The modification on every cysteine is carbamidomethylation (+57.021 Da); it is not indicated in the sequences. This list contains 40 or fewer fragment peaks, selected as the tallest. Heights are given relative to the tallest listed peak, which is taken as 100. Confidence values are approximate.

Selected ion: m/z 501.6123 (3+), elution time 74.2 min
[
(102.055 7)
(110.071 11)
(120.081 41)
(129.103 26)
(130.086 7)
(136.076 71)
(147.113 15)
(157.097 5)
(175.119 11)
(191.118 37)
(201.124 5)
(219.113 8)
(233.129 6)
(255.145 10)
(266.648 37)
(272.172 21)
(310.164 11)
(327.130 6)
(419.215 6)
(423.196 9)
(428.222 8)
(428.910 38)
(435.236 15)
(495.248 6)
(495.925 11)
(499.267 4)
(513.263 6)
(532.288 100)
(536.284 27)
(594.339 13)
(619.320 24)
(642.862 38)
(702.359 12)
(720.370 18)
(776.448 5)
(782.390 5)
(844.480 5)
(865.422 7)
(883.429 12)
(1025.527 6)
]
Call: AFPGSAKDIENLIK
Reliability: very likely, 90%
Also possible: nothing close
PTMs: none
Formula: C68H111N17O21
Calculated monoisotopic mass: 1501.8140 Da
Precursor error: +0.7 ppm
Matched intensity: 33%
Backbone bonds with an ion: 4 of 13
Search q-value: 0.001
Neutral mass: 1501.815 Da
Labelled peaks: {"imm. F": 120.081, "y12 3+": 428.910, "y12 2+": 642.862, "a2": 191.118, "y1-H2O": 129.103, "y1": 147.113, "y11 2+": 594.339, "b2": 219.113, "y1-NH3": 130.086, "imm. E": 102.055, "y7": 844.480}

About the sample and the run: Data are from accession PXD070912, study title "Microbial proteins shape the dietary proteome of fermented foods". Metaproteomic survey of 17 fermented foods, each analysed in triplicate, to measure how much microbial protein contributes to the food proteome. This subset holds three tempeh runs. Sample details: material: tempeh; extract: SDS lysate, S-Trap tryptic peptides. The protease here was trypsin. The mass spectrometer used was Orbitrap Exploris 480, with HCD as the fragmentation method.